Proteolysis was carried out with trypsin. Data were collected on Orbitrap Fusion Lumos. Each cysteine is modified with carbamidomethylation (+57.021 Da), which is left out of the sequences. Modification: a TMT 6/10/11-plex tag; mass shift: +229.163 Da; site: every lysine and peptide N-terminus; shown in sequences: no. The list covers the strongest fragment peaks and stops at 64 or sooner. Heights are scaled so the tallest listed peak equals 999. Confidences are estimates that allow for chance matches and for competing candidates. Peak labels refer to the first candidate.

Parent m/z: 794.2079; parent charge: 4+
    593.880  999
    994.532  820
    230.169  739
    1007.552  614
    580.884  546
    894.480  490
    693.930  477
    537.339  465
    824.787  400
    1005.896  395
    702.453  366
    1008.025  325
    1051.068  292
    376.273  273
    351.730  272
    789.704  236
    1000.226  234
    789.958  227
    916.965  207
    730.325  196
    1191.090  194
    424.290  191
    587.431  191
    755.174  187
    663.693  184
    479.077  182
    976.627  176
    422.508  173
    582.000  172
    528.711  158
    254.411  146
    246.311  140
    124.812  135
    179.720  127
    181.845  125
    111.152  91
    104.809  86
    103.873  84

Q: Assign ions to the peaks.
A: 376.273 y1 +K, 424.290 y3++ +NK, 976.627 y4 +E, 537.339 y5++ +P, 593.880 y6++ +L, 894.480 y11++, 824.787 y15+++, 587.431 b1 +K, 702.453 b2 +D, 351.730 b2++, 580.884 b4++ +TK, 693.930 b6++ +PE, 582.000 b9+++ +PME, 994.532 b11++ +ED, 1051.068 b12++ +L, 789.704 prec-H2O++++, 789.958 prec-NH3++++, 230.169 whole tag

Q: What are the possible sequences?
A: KDTKPEPMEEDLPENKK (prob. 99%)

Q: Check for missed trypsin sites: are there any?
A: 2: after K1 and K16.

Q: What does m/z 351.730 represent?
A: m/z 351.730 is identified as b2++, representing the first 2 residues (KD), charge 2+.